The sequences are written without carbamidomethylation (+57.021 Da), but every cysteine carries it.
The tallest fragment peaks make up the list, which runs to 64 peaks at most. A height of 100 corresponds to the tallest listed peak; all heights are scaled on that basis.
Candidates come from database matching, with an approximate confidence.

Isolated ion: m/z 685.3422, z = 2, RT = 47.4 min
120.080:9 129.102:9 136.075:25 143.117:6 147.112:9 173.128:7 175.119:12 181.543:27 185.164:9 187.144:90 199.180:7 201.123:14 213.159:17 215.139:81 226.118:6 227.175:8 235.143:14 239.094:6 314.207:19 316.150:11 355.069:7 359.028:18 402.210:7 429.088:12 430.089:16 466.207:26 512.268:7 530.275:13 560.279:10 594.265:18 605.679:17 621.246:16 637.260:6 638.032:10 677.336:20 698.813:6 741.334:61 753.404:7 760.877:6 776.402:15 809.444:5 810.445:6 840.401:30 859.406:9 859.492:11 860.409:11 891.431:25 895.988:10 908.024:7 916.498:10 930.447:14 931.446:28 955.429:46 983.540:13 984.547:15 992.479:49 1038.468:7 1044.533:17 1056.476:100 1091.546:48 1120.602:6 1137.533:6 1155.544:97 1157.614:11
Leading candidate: TIVTDVFQGSM(+15.99)R (prob. 99%)
Modified residues: oxidation on M11 | Formula: C58H96N16O20S | Intensity explained: 66% | From protein: Ubiquitin carboxyl-terminal hydrolase 39 (USP39, Q53GS9) | Location: 343-354 | Species: Homo sapiens | Observed mass: 1368.670 Da | Residues the ladder does not order: T1-I2, G9-M11
Peak labels:
120.080 9 imm(F)
129.102 9 ?
136.075 25 ?
143.117 6 ?
147.112 9 ?
173.128 7 int. VT-CO
175.119 12 y1
181.543 27 ?
185.164 9 int. IV-CO
187.144 90 a2
199.180 7 ?
201.123 14 int. VT
213.159 17 int. IV
215.139 81 b2
226.118 6 ?
227.175 8 ?
235.143 14 ?
239.094 6 ?
314.207 19 b3
316.150 11 int. VTD
355.069 7 ?
359.028 18 ?
402.210 7 y4-CH4SO
429.088 12 ?
430.089 16 ?
466.207 26 y4
512.268 7 b5-H2O
530.275 13 ?
560.279 10 ?
594.265 18 y5
605.679 17 ?
621.246 16 ?
637.260 6 ?
638.032 10 ?
677.336 20 y6-CH4SO
698.813 6 ?
741.334 61 y6
753.404 7 ?
760.877 6 ?
776.402 15 y7-CH4SO
809.444 5 ?
810.445 6 ?
840.401 30 y7
859.406 9 ?
859.492 11 ?
860.409 11 ?
891.431 25 y8-CH4SO
895.988 10 ?
908.024 7 ?
916.498 10 ?
930.447 14 ?
931.446 28 ?
955.429 46 y8
983.540 13 ?
984.547 15 ?
992.479 49 y9-CH4SO
1038.468 7 y9-H2O
1044.533 17 ?
1056.476 100 y9
1091.546 48 y10-CH4SO
1120.602 6 ?
1137.533 6 y10-H2O
1155.544 97 y10
1157.614 11 ?

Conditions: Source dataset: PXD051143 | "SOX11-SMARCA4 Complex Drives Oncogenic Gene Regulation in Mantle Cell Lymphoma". Taxonomy: Homo sapiens. Recorded for this sample: strain: JVM2; material: nuclear protein extract; genotype: BioID2-SOX11 fusion; treatment: doxycycline 0.1 ug/mL and biotin 50 uM; time: 24 h; extract: streptavidin pull-down of biotinylated proteins. The digest was prepared with trypsin. Instrument = Orbitrap Fusion Lumos; fragmentation = HCD.